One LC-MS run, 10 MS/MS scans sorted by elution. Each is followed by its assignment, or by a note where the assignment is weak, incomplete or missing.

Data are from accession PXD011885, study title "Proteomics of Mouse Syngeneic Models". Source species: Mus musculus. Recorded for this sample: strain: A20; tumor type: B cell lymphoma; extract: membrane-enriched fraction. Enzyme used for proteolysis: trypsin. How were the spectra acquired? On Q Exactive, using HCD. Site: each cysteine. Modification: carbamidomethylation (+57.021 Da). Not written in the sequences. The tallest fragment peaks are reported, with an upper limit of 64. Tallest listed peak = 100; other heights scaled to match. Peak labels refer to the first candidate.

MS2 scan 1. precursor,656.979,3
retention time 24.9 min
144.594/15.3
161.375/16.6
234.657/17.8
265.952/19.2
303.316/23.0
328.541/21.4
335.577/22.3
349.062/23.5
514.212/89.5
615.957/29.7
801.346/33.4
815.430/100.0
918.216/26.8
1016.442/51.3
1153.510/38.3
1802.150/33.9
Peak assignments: y7+ 815.430 | b9+ 1016.442 | b10+ 1153.510 | b7+ 801.346
Putative peptide: RQQESGDQSHPDSQQLK at M+1 - weak

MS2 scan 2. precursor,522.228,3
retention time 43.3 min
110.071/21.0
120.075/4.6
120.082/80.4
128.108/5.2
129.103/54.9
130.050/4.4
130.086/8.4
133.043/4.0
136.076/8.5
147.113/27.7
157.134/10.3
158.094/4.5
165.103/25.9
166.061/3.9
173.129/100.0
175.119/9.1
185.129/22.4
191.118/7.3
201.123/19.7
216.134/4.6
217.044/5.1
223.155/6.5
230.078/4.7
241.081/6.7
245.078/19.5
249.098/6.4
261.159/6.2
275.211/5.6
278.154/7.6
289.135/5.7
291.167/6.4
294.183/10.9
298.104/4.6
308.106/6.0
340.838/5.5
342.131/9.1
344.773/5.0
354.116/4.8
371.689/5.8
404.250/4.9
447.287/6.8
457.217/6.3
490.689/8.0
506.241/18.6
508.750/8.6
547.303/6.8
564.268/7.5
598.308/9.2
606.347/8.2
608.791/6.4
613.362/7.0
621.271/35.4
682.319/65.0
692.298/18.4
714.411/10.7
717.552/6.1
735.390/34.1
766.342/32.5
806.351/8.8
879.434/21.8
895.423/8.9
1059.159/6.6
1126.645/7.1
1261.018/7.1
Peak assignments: y1-H2O+ 129.103 | y5+ 621.271 | y1+ 147.113 | b2+ 185.129 | y4+ 506.241 | y6+ 692.298 | a2+ 157.134 | y7+ 806.351 | y1-NH3+ 130.086 | y2+ 278.154
Putative peptide: LAADEEENADNNMK at M+1 - very strong
Molecular formula: C61H98N18O28S
Species: Mus musculus

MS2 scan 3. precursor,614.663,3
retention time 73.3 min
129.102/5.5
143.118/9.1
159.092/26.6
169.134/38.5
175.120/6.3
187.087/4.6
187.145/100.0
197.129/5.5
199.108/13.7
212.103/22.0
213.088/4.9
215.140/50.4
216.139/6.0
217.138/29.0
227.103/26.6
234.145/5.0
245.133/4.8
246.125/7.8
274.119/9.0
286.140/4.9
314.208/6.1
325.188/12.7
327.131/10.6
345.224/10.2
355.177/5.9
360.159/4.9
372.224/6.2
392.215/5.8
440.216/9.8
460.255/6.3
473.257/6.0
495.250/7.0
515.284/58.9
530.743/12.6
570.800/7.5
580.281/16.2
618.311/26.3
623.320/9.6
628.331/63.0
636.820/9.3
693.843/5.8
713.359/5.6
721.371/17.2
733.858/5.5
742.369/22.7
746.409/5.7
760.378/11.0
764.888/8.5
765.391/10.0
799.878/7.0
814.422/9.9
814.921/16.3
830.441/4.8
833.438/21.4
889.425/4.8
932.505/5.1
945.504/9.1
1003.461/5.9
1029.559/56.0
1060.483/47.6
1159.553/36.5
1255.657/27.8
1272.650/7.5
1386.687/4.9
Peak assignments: a2+ 187.145 | y12++ 628.331 | y10++ 515.284 | y10+ 1029.559 | b2+ 215.140 | y12+ 1255.657 | internal-PE 227.103 | imm(W) 159.092 | y6+ 618.311 | y8+ 833.438 | y13++ 721.371 | y15++ isotope 814.921 | internal-PE-CO 199.108 | y14++ isotope 765.391 | y15++ 814.422 | internal-SW 274.119 | y14++ 764.888 | internal-SW-CO 246.125 | y11-H2O++ 570.800 | b3+ 314.208 | y4+ 392.215 | y7+ 746.409 | y1-H2O+ 129.102 | b2-H2O+ 197.129 | y9+ 932.505 | y2+ 234.145
Putative peptide: TLVSWPEPVSKPESASK - very strong
Molecular formula: C83H132N20O27

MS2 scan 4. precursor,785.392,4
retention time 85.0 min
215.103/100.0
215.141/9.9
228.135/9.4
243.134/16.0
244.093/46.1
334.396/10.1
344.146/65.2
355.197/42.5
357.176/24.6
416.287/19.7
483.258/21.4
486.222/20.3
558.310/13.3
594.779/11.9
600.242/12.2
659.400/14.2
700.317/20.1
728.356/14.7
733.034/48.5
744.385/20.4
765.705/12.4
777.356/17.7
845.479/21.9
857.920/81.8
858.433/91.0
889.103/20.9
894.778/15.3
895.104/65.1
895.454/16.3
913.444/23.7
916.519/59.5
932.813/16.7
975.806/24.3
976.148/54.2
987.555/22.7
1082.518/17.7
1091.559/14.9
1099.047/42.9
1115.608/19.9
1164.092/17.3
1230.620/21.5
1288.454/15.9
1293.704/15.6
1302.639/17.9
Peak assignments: b2+ 215.103 | y18++ 857.920 | b3+ 344.146 | y9+ 916.519 | y22+++ 733.034 | internal-NE 244.093 | y22++ 1099.047 | internal-PEK 355.197 | internal-ELN 357.176 | y19-NH3++ 913.444 | y10+ 987.555 | y8+ 845.479 | y13+ 1230.620 | internal-PEKQ 483.258 | internal-ELNE 486.222 | b6+ 700.317 | y12+ 1115.608 | y4+ 416.287 | internal-EL 243.134 | y26+++ 894.778 | y6+ 659.400 | y12++ 558.310 | internal-PMNAAD 600.242 | internal-EL-CO 215.141 | internal-LN 228.135
Putative peptide: DVELNELEPEKQPMNAADGAAAGEKN[Deamidated]GLVK - strong
Molecular formula: C132H216N36O50S
Species: Mus musculus

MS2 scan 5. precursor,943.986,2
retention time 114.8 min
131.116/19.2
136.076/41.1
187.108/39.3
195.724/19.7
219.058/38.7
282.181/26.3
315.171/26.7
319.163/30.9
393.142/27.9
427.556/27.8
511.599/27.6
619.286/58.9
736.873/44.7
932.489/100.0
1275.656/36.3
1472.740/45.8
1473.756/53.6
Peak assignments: y8+ 932.489 | y5+ 619.286 | y13+ isotope 1473.756 | y13+ 1472.740 | y13++ 736.873 | b2+ 187.108 | y3+ 319.163 | b3-H2O+ 282.181
Putative peptide: VSIDPESNIISIWNN[Deamidated]GK - strong
Molecular formula: C83H131N21O29
Species: Mus musculus

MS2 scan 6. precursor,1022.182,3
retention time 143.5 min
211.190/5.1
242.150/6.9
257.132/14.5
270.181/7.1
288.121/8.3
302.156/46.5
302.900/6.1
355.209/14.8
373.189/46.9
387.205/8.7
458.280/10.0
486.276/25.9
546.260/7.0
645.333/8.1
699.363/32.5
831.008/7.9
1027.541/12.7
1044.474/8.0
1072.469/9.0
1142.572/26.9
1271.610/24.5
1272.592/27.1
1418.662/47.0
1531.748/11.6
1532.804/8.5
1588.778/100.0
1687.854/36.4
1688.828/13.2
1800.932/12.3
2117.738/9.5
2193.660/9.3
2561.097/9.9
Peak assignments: y14+ 1588.778 | y12+ 1418.662 | b4+ 373.189 | b3+ 302.156 | y15+ 1687.854 | y6+ 699.363 | y10+ 1142.572 | b5+ 486.276 | y11+ 1271.610 | y3+ 355.209 | y9+ 1027.541 | y16+ 1800.932 | y13+ 1531.748 | a5+ 458.280 | internal-EAS 288.121 | internal-LVG 270.181 | internal-LQ 242.150
Putative peptide: AVMALQEASEAYLVGLFEDTNLCAIHAK - strong
Molecular formula: C135H214N34O43S2
Termini: one end was not made by the enzyme

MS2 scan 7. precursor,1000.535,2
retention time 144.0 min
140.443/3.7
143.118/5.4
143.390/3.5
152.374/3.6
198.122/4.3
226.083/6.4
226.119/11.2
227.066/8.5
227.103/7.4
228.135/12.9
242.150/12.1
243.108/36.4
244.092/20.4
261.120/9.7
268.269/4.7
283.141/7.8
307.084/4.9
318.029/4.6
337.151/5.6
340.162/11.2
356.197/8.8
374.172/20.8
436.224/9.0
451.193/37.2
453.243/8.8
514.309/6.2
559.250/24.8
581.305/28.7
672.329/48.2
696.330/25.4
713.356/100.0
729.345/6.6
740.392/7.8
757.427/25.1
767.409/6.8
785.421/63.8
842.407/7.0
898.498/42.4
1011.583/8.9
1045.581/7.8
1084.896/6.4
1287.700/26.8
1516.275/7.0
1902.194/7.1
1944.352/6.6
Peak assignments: y7+ 713.356 | b7+ 785.421 | b6+ 672.329 | b8+ 898.498 | y2-H2O+ 243.108 | internal-PQGGLQ 581.305 | b11+ 1287.700 | y7-NH3+ 696.330 | a7+ 757.427 | internal-PEFGQ 559.250 | internal-PEF 374.172 | y2-NH3+ 244.092 | internal-GGL 228.135 | internal-QL 242.150 | internal-PQGG 340.162 | internal-PQ 226.119 | y2+ 261.120 | b9+ 1011.583 | internal-PQGGL 453.243 | internal-PQG 283.141 | internal-PE 227.103 | y8+ 842.407 | b7-H2O+ 767.409 | internal-PQ-CO 198.122
Putative peptide: LPEFGQLILFEPQGGLQN - strong
Molecular formula: C93H142N22O27
Termini: one end was not made by the enzyme

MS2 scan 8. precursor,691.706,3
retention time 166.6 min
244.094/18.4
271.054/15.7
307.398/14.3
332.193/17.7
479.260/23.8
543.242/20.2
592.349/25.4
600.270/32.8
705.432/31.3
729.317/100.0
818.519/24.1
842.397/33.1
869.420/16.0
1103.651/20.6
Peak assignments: b6+ 729.317 | b7+ 842.397 | b5+ 600.270 | y6+ 705.432 | y5+ 592.349 | y7+ 818.519 | y4+ 479.260 | y10+ 1103.651 | internal-QD 244.094 | y3+ 332.193
Putative peptide: M[Oxidation]LLE[Dehydrated]DELQDAVLLLFANK - weak or M[Oxidation]LLED[Dehydrated]ELQDAVLLLFANK - very weak or M[Oxidation]LLEDE[Dehydrated]LQDAVLLLFANK - very weak
Positional isomers that this scan does not fully resolve.
Species: Mus musculus

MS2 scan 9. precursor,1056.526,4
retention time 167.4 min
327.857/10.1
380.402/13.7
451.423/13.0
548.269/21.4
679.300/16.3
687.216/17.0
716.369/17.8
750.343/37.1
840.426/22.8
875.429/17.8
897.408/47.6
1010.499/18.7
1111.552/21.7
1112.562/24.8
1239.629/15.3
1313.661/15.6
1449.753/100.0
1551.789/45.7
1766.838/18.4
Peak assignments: y13+ 1449.753 | y8+ 897.408 | y7+ 750.343 | y10+ isotope 1112.562 | y10+ 1111.552 | y5+ 548.269 | y9+ 1010.499 | y13-H2O++ 716.369 | y6+ 679.300
Putative peptide: VYSNSVYEILENGQPAGVCILEYATPLQTLFAMSQDAK at M+3 - very weak or VYSNSVYEILEN[Deamidated]GQPAGVCILEYATPLQTLFAMSQDAK at M+2 - very weak
Either deamidation, or the instrument picked a heavier isotope.

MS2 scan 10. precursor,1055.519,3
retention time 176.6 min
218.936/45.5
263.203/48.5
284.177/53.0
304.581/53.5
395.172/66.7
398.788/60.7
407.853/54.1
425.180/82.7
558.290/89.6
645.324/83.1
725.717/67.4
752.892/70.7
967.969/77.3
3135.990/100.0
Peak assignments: y5+ 558.290 | y6+ 645.324 | b3+ 425.180
Putative peptide: NYFAPLDVVYCIVSEAGASIYSVSPEANK at M+1 - weak